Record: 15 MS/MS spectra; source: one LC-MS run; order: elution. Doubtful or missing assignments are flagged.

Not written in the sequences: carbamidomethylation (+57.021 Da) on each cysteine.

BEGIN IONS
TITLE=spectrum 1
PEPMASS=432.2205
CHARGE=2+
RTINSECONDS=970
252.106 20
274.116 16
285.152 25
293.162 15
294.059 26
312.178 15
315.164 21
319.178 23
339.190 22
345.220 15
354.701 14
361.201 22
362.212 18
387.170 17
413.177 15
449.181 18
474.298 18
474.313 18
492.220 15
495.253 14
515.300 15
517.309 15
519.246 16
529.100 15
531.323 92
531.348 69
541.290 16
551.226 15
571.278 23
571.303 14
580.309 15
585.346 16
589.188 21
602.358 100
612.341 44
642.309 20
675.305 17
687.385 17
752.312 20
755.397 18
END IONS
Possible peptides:
1. NM[Oxidation]AGSLVR, 0.50
Fragment ions:
mz,ion
602.358,y6
531.323,y5
474.298,y4
585.346,y6-NH3
413.177,b5-CH4SO

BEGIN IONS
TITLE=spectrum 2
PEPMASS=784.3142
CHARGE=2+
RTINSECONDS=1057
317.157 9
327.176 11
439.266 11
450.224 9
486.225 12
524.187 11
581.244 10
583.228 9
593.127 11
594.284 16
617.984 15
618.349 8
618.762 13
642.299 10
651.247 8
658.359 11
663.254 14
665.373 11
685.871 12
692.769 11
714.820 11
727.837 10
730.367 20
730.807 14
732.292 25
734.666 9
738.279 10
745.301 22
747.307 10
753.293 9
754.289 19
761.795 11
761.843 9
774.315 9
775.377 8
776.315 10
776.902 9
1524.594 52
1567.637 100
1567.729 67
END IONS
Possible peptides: unidentified

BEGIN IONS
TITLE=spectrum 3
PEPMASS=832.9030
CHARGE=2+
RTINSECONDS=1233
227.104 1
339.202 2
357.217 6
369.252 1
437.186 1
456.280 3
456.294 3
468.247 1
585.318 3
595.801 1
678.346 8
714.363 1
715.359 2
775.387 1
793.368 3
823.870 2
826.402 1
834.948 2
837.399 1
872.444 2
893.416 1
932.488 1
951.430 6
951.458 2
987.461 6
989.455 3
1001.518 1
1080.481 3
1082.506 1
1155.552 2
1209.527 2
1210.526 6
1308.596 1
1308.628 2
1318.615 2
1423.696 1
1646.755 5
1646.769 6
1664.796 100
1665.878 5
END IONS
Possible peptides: none found

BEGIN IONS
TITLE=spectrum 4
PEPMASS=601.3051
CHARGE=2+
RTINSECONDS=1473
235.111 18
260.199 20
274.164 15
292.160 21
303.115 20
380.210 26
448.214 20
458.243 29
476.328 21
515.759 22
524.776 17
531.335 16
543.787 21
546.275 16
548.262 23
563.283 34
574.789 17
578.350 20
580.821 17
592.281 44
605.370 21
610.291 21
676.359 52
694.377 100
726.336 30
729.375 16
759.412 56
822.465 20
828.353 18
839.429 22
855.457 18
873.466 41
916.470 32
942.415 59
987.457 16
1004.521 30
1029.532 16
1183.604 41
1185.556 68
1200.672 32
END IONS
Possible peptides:
1. DTYKTFADLK, 0.65
Fragment ions:
mz,ion
694.377,y6
942.415,b8
676.359,y6-H2O
543.787,y9^2
822.465,y7
260.199,y2

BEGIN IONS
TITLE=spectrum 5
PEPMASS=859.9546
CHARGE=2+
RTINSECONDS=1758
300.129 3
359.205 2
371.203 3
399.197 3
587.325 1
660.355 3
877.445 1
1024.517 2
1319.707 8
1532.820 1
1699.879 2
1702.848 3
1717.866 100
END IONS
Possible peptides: unassigned
Part of the spectrum fits: GQNVPVVFFNKEPSR (2+, m/z 859.45): b3 300.129, y3 359.205, b4 399.197, y8 1024.517, y11 1319.707, y13 1532.820

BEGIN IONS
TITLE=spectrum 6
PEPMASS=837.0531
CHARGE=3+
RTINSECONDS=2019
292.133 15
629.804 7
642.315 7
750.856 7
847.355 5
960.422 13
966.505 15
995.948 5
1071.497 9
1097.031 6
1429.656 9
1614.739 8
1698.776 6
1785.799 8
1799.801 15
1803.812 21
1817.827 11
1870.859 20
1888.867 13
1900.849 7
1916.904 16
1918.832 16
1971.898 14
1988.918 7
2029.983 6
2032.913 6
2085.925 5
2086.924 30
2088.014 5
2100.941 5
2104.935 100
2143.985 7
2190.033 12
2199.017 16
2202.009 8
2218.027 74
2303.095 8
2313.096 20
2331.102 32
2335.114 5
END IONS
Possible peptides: no reliable match

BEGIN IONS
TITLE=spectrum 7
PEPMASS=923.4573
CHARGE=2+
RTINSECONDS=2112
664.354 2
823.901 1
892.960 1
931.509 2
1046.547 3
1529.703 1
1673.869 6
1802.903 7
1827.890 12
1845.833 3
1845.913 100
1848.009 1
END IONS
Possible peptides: unknown

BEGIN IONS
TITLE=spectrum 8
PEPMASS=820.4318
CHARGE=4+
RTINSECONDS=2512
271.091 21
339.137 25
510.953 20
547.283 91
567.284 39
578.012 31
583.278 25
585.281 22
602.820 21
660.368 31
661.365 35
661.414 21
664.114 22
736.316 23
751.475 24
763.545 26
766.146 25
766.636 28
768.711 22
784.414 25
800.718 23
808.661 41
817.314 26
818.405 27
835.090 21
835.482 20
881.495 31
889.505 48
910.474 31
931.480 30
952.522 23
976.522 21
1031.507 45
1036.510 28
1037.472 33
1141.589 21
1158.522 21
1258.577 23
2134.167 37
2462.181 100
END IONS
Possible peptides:
1. AKPVLLEPIMKVEVETPEENTGDVIGDLSR, 0.60
Fragment ions:
mz,ion
547.283,y5
889.505,b16^2
660.368,y6
931.480,y9
751.475,b7
1258.577,y12-NH3

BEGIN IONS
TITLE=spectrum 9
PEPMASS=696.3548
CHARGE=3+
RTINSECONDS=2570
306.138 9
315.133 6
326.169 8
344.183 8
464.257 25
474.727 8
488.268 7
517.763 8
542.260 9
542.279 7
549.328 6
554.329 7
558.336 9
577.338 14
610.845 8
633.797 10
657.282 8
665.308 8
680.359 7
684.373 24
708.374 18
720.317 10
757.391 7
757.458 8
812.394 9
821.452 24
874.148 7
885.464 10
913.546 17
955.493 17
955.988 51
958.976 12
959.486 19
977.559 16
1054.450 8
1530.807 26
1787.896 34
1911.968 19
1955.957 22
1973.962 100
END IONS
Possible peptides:
1. IGEQEYFDKGVLMIAM[Oxidation]VK, 0.99
Modifications: oxidation on M16
Precursor mass error: -2.5 ppm
Fragment ions:
mz,ion
1973.962,y17
1787.896,y15
1530.807,y13
464.257,y4
684.373,y12^2
821.452,y7
1955.957,y17-H2O
959.486,y16^2 iso1
708.374,y6
913.546,y9-CH4SO
977.559,y9
577.338,y5
958.976,y16^2
720.317,b6
633.797,b11^2
885.464,y15-H2O^2
812.394,b14^2
610.845,y11^2
757.458,y7-CH4SO
757.391,y13-NH3^2

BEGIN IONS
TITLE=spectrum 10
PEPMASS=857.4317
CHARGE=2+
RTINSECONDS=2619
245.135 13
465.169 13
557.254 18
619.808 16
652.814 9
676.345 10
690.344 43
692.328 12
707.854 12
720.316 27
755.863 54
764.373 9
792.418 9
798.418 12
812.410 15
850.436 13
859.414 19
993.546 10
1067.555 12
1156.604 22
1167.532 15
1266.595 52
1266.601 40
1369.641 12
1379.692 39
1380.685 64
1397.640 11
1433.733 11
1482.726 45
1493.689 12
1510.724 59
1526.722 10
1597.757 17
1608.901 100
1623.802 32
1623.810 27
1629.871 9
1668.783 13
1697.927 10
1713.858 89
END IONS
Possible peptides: unidentified

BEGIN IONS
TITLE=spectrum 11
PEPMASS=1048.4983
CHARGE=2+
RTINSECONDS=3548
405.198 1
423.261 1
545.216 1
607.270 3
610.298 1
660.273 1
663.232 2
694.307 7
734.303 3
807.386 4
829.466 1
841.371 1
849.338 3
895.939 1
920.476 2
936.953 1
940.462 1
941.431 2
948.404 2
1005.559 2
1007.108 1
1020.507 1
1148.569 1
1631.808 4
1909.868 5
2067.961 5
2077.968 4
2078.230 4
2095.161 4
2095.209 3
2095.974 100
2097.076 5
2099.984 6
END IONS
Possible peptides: no confident match

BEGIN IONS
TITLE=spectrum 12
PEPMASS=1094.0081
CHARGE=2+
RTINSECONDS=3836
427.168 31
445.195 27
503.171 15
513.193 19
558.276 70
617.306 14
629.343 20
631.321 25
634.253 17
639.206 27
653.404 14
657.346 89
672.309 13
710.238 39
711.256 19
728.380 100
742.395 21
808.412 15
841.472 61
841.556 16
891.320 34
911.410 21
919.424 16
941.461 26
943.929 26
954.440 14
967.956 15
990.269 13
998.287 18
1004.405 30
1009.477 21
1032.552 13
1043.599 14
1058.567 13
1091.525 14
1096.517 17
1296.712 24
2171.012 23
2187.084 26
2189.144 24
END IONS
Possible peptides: no reliable match

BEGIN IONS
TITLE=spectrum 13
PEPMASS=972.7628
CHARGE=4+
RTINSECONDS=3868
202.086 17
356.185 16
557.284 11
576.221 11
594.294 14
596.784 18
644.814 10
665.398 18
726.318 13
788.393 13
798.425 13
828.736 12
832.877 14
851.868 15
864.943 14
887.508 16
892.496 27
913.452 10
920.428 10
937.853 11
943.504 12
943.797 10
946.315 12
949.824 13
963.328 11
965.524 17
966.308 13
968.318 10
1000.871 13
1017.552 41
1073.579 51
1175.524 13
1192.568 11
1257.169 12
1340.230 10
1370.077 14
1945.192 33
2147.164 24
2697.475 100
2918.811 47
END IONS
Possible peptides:
1. LVTYQTDANGQPVNQILVEAATDIAKELYLGAVVDR, 0.30
Fragment ions:
mz,ion
2697.475,y25
1073.579,y20^2
892.496,y8
665.398,internal PVNQIL
1340.230,y25-H2O^2

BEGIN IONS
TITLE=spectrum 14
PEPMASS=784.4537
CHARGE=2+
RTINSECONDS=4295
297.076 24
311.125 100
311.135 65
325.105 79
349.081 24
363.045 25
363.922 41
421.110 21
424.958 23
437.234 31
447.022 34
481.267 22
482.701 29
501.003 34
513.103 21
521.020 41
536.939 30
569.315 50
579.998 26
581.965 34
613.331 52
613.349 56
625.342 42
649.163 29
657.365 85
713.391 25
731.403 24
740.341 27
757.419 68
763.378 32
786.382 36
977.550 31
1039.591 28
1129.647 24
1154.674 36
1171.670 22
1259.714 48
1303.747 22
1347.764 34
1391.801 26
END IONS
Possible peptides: no reliable match

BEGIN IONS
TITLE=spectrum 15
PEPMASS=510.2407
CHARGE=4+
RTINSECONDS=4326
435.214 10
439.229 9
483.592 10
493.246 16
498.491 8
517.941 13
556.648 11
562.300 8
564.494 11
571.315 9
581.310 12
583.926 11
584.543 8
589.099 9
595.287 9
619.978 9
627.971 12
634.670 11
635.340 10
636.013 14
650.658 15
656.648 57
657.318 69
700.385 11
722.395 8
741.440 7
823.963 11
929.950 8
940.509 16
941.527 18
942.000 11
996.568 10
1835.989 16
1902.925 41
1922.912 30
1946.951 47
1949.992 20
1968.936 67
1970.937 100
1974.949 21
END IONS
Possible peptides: no reliable match

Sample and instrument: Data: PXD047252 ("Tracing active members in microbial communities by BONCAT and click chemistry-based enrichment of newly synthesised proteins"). Species listed for the study: Saccharomyces cerevisiae and Escherichia coli str. K-12 substr. W3110. The study develops a workflow to enrich newly synthesised proteins labelled by BONCAT (azidohomoalanine) using click chemistry and streptavidin affinity capture for metaproteomics. It was tested on a mixture of AHA-labelled E. coli shifted from glucose to lactose and unlabelled yeast. It was then applied to a laboratory biogas reactor community shifted from glucose to ethanol. Digestion of the proteins employed trypsin. Which instrument? Bruker Daltonics timsTOF series.